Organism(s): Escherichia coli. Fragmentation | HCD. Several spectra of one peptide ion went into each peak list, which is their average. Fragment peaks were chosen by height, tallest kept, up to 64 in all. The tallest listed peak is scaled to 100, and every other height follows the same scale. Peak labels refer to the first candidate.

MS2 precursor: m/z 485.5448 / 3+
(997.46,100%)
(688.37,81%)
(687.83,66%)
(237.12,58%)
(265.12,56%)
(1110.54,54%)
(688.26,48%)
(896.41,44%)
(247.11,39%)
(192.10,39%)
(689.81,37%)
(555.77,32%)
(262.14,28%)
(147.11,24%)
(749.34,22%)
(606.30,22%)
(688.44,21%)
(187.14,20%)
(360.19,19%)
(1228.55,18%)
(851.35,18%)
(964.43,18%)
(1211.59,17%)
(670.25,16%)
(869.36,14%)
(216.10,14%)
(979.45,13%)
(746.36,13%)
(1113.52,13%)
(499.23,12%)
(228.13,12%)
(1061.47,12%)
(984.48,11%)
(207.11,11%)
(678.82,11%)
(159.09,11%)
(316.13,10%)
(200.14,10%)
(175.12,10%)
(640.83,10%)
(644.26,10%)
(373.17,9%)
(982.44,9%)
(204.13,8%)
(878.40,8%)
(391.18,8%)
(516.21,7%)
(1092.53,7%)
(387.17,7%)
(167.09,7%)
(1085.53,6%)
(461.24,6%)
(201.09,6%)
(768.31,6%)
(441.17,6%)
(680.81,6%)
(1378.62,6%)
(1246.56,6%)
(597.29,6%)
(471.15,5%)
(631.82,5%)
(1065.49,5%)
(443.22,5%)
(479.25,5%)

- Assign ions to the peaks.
  147.11 -> y1 +K, 262.14 -> y2 +D, 391.18 -> y3 +E, 749.34 -> y6 +SRD, 896.41 -> y7 +F, 997.46 -> y8 +T, 499.23 -> y8(2+), 1110.54 -> y9 +I, 555.77 -> y9(2+), 373.17 -> y3-18, 878.40 -> y7-18, 979.45 -> y8-18, 1092.53 -> y9-18, 597.29 -> y10-98(2+), 247.11 -> b2-98, 360.19 -> b3-98, 461.24 -> b4-98, 516.21 -> int. RDED

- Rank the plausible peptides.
  YT(+79.97)ITFSRDEDK
Posterior probability: 0.99